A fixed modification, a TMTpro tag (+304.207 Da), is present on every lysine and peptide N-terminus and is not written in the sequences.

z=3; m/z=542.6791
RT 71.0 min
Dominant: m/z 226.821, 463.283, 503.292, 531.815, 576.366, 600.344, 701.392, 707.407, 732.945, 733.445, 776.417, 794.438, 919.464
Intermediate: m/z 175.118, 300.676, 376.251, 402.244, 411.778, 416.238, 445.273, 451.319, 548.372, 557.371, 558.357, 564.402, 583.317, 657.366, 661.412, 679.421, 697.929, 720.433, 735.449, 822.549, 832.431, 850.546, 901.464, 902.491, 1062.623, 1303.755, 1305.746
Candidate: RLYLPDIK
Confidence in the match: 0.90
PTMs: only the fixed ones | Elemental formula: C64[13C]14H130N14[15N]4O18 | Calculated mass: 1625.0162 Da | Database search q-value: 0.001 | Measured neutral mass: 1625.015 Da | Order not shown by the fragments: R1-L4, P5-D6
Fragment matches:
451.32	y1+
531.82	b6++
557.37	b2-NH3+
564.40	y2+
661.41	y3-H2O+
720.43	b3-NH3+
822.55	a4+
850.55	b4+
1062.62	b6+

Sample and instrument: The protease used was trypsin. Note that the instrument was Orbitrap Fusion Lumos.